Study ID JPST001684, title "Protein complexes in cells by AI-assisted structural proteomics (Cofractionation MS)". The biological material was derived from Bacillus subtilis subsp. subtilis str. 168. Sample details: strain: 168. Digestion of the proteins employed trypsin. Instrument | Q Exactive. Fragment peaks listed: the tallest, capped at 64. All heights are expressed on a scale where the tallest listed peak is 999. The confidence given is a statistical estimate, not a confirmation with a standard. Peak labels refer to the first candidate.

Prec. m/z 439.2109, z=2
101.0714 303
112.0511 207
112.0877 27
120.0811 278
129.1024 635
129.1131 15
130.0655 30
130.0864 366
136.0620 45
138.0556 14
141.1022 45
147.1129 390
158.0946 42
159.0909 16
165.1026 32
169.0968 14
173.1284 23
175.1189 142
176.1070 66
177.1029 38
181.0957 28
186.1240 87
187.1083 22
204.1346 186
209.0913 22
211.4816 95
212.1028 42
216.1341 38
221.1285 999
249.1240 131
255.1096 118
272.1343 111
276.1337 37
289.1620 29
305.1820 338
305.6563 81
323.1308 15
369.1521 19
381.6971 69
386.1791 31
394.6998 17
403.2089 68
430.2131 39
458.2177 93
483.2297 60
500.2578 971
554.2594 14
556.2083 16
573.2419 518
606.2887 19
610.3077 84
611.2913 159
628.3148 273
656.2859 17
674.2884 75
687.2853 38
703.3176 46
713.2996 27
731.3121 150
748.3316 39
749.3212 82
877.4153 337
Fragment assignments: 112.09 (imm R-17); 129.10 (y1-18); 129.11 (imm R); 130.09 (y1-17); 147.11 (y1); 159.09 (imm W); 186.12 (y2-18); 187.11 (y2-17); 204.13 (y2); 255.11 (b2-17); 272.13 (b2); 305.18 (y3); 381.70 (y6^2+); 458.22 (b3); 573.24 (b4); 606.29 (y5); 674.29 (b5); 703.32 (a6); 713.30 (b6-18); 731.31 (b6); 877.42 (precursor)
Peptide call: DRWDTGK
Assignment confidence: 0.99
Molecular formula: C37H56N12O13 | Share of listed intensity explained: 44% | Bonds covered: 6 of 6 | Protein: Surfactin synthase subunit 1 (srfAA, P27206) | Protein positions: 387-393 | Precursor neutral mass: 876.407 Da